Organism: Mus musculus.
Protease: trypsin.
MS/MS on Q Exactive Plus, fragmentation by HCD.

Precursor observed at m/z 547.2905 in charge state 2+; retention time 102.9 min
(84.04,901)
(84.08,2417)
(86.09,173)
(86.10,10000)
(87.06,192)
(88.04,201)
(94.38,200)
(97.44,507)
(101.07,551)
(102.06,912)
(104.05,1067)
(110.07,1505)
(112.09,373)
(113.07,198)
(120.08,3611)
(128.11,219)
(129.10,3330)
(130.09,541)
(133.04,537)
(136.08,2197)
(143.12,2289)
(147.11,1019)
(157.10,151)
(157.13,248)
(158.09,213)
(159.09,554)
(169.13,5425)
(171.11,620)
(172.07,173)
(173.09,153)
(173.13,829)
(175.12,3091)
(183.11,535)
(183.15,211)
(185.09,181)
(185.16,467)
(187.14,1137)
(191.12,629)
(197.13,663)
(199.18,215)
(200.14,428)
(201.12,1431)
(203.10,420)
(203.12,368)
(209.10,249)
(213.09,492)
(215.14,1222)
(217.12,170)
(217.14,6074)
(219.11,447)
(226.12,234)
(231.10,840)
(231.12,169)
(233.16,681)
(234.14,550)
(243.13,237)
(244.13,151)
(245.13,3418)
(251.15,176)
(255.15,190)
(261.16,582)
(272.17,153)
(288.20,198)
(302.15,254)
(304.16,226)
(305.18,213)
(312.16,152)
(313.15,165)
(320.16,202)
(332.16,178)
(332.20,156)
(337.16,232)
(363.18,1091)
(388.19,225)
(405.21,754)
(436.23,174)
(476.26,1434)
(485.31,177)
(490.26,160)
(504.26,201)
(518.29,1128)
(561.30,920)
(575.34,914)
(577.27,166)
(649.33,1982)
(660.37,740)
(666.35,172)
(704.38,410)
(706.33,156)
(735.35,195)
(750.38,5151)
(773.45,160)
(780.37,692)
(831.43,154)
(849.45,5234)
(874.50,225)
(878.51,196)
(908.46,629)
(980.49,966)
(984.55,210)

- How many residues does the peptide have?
  It has 9 residues.

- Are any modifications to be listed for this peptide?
  Modifications to report: none.

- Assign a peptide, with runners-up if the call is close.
  1) LMVTMLTER 0.99

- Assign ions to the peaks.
  84.04 [Imm-E-H2O]; 86.10 [Imm-L/I]; 102.06 [Imm-E]; 104.05 [Imm-M]; 112.09 [Imm-R-NH3]; 158.09 [y1-NH3]; 173.13 [internal-VT-CO]; 175.12 [y1]; 183.11 [internal-VT-H2O]; 187.14 [internal-LT-CO]; 197.13 [internal-LT-H2O]; 201.12 [internal-VT]; 203.10 [internal-TE-CO]; 203.12 [internal-MV-CO]; 213.09 [internal-TE-H2O]; 215.14 [internal-LT]; 217.14 [a2]; 231.10 [internal-TE]; 231.12 [internal-MV]; 245.13 [b2]; 304.16 [y2]; 332.16 [internal-MVT]; 388.19 [y3-NH3]; 405.21 [y3]; 518.29 [y4]; 649.33 [y5]; 750.38 [y6]; 849.45 [y7]; 980.49 [y8]

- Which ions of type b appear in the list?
  b2.

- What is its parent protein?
  Liprin-alpha-3 (Ppfia3, P60469), residues 31 to 39.

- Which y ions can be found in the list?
  y1, y2, y3, y4, y5, y6, y7 and y8.

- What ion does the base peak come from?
  m/z 86.10 is due to Imm-L/I, that is, the immonium ion of leucine or isoleucine.